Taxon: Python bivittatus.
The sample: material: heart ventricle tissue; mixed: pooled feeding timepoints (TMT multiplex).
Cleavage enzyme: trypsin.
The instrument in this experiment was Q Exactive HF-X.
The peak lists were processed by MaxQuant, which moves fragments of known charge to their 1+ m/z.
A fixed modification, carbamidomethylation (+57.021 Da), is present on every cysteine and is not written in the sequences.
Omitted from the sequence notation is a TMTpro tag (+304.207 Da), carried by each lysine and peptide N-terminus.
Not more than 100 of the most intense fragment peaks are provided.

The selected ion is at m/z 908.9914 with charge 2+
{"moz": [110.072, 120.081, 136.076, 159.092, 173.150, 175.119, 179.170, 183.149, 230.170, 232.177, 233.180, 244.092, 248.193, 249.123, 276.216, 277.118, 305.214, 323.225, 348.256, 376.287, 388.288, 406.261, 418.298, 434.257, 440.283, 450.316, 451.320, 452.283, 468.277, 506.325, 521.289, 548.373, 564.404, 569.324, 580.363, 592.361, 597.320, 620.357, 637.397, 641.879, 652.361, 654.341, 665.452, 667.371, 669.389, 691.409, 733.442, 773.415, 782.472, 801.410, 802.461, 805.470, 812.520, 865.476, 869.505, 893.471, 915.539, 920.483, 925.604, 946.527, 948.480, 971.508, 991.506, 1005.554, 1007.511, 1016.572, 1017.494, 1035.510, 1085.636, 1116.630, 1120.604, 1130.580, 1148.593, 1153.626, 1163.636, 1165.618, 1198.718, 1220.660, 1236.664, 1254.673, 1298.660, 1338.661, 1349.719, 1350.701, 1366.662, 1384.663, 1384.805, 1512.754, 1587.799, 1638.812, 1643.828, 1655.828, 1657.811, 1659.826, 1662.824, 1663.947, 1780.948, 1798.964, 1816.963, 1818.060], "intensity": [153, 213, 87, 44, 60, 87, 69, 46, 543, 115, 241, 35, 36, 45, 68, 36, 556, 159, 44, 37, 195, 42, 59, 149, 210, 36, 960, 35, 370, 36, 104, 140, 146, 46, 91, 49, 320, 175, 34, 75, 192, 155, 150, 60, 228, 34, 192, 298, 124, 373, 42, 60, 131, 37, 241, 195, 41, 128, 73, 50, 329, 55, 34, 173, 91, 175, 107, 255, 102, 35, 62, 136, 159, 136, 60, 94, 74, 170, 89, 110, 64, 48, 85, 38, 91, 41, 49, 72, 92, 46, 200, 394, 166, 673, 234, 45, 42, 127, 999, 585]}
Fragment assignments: {"451.320": "y1", "305.214": "whole tag", "801.410": "b4", "468.277": "b1", "948.480": "b5", "597.320": "b2", "773.415": "a4", "1035.510": "b6", "869.505": "y4", "669.389": "y2", "120.081": "F immonium", "440.283": "a1", "652.361": "y2-NH3", "1016.572": "y5", "1220.660": "y7", "1148.593": "b7", "654.341": "b3", "1130.580": "b7-H2O", "920.483": "a5", "782.472": "y3", "1017.494": "b6-H2O", "1007.511": "a6", "1366.662": "b8", "136.076": "Y immonium", "1120.604": "a7", "1163.636": "y6", "1338.661": "a8", "569.324": "a2", "159.092": "W immonium"}
Candidates:
- YEGFFSLW[Dioxidation]K 0.90
Modified residues: dioxidation on W8
Theoretical neutral mass: 1815.9693 Da
Precursor mass error: -0.6 ppm
Bonds covered: 8 of 8
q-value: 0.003
From protein: Mitochondrial 2-oxoglutarate/malate carrier protein (SLC25A11, A0A9F2RBH9)
Location: 88-96
Residues the ladder does not order: none